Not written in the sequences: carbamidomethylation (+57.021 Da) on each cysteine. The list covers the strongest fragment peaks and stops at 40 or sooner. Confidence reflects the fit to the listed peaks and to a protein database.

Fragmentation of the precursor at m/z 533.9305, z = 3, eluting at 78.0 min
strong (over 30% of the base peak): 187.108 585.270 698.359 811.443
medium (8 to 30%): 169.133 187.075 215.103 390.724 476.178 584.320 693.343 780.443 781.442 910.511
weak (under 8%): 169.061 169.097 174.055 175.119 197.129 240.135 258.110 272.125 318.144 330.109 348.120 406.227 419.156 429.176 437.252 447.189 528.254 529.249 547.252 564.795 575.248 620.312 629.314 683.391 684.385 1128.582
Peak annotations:
175.119 → y1
528.254 → y4
585.270 → y5
698.359 → y6
811.443 → y7
406.227 → y7^2
910.511 → y8
1128.582 → y9
564.795 → y9^2
629.314 → y10^2
693.343 → y12^2
215.103 → b2
272.125 → b3
620.312 → y10-H2O^2
187.108 → a2
258.110 → internal-GAE
318.144 → internal-W(+31.99)V
330.109 → internal-EW(+31.99)-H2O
348.120 → internal-EW(+31.99)
419.156 → internal-AEW(+31.99)
429.176 → internal-EW(+31.99)V-H2O
447.189 → internal-EW(+31.99)V
476.178 → internal-GAEW(+31.99)
Best hit: DVGAEW(+31.99)VILGHSER (prob. 90%)
Theoretical neutral mass: 1598.7689 Da | Precursor mass error: +0.5 ppm | Matched intensity: 69% | Cleavages seen: 10 of 13 | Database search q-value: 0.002 | Source protein: Triosephosphate isomerase (RvY_15542-1, A0A1D1VWH4) | Protein positions: 86-99 | Protein's organism: Ramazzottius varieornatus

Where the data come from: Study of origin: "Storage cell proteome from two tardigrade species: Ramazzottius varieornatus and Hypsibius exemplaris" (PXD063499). The study covers Ramazzottius varieornatus and Hypsibius exemplaris. Sample conditions: material: storage cells; treatment: starved 48 h. The proteins had been digested by trypsin. Peptides were fragmented with HCD and the spectra were recorded on Orbitrap Exploris 480.